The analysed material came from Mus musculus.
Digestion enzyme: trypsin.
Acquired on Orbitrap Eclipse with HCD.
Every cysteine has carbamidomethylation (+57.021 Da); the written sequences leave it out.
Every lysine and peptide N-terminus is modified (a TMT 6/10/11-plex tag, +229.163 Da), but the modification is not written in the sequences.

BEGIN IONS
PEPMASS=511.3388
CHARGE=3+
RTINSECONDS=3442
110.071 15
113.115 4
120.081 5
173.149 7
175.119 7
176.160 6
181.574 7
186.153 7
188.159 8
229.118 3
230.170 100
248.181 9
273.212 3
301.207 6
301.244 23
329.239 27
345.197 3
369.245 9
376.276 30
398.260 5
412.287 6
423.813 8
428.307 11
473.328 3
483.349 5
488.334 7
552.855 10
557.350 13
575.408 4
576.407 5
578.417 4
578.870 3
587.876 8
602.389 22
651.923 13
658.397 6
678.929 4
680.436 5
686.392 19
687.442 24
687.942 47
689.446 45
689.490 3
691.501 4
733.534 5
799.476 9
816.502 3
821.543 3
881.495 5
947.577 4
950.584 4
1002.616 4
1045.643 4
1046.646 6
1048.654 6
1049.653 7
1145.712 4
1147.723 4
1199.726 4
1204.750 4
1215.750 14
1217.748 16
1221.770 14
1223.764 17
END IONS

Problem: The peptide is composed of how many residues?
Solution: 7 residues in total.

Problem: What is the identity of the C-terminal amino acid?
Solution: The residue is lysine (K).

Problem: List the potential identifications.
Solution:
#1 VVEEIKK	fairly high
#2 VVEELKK	very low
I/L variants: identical fragment masses.

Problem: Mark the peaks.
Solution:
m/z 230.170: cleaved tag
m/z 376.276: y1
m/z 329.239: b1
m/z 301.244: a1
m/z 602.389: y6^2
m/z 686.392: b4
m/z 557.350: b3
m/z 428.307: b2
m/z 552.855: y5^2
m/z 799.476: b5
m/z 423.813: y3^2
m/z 488.334: y4^2
m/z 658.397: a4
m/z 733.534: y2
m/z 578.870: b6^2

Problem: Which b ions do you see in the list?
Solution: b1, b2, b3, b4, b5 and b6.

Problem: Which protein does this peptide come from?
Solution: Mitochondrial 10-formyltetrahydrofolate dehydrogenase (Aldh1l2, Q8K009), residues 748 to 754 (other genes whose proteins hold it: 1).

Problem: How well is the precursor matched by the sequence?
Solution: Calculated m/z: 511.3391; error: -0.5 ppm.

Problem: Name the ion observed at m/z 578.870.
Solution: Peak m/z 578.870 -> b6^2: the first 6 residues (VVEEIK), charge 2+.